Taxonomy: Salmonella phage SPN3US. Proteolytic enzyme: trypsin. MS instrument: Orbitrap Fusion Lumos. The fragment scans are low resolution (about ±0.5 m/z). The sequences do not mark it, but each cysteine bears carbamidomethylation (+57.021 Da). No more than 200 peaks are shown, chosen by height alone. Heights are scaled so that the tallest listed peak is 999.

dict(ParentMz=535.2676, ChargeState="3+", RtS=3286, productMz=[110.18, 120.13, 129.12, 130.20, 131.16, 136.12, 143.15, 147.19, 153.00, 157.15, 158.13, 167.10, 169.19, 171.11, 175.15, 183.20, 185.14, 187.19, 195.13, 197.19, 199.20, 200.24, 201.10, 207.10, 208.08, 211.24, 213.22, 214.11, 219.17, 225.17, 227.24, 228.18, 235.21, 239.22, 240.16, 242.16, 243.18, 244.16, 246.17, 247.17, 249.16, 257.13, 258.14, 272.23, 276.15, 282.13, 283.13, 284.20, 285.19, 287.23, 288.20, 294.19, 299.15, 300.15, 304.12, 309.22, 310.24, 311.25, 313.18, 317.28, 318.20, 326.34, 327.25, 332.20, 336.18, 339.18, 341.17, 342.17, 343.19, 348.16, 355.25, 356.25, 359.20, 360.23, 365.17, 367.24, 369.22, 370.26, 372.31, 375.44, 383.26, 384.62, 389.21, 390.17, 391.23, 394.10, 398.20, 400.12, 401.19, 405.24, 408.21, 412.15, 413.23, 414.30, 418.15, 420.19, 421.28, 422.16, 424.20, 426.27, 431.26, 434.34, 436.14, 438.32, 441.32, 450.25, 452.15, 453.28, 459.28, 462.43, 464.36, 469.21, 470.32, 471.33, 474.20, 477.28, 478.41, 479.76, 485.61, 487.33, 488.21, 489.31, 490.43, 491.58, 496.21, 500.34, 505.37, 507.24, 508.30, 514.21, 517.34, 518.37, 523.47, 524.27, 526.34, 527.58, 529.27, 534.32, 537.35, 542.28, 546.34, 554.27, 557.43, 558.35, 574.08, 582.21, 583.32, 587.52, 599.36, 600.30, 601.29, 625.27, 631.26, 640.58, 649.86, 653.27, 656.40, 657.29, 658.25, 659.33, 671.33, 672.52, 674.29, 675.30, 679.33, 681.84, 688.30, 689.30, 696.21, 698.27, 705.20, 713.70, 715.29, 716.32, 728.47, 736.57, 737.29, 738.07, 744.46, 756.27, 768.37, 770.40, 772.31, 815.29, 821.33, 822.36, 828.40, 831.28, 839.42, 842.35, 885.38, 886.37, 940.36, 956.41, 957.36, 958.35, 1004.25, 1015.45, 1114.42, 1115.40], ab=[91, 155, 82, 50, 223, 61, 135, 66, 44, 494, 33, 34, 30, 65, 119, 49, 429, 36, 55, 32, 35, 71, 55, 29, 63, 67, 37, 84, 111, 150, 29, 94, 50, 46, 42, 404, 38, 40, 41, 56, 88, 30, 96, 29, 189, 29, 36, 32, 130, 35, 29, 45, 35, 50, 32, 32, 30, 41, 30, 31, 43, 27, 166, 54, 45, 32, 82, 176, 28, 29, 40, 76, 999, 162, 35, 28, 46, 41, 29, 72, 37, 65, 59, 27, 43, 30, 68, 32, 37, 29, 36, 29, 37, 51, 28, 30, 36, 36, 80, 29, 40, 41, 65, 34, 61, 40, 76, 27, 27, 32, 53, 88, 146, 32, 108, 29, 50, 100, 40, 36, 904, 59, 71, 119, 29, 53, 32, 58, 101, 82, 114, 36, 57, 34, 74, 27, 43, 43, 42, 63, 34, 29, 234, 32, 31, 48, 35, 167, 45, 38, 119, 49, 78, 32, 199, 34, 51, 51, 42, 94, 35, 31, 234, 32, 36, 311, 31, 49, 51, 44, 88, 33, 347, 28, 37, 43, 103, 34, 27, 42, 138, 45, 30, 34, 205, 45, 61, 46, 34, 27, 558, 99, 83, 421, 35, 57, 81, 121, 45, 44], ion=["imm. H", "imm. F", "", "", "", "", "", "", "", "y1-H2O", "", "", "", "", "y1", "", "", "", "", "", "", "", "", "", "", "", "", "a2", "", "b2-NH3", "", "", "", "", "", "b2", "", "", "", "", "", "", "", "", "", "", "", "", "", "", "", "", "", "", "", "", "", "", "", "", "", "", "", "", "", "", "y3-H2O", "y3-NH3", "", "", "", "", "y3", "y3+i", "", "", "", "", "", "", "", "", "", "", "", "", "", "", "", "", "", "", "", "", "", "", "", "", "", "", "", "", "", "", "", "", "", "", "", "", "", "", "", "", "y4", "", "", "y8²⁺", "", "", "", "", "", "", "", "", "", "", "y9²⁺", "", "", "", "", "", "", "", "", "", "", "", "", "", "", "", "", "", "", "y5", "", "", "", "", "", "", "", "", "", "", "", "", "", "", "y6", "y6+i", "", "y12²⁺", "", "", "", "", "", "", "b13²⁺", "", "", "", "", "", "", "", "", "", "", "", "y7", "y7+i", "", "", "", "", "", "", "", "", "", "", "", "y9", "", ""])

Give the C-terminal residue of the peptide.
R, that is, arginine.

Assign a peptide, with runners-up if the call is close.
LQTM[+15.9949]VGHFSIDPSR [0.99]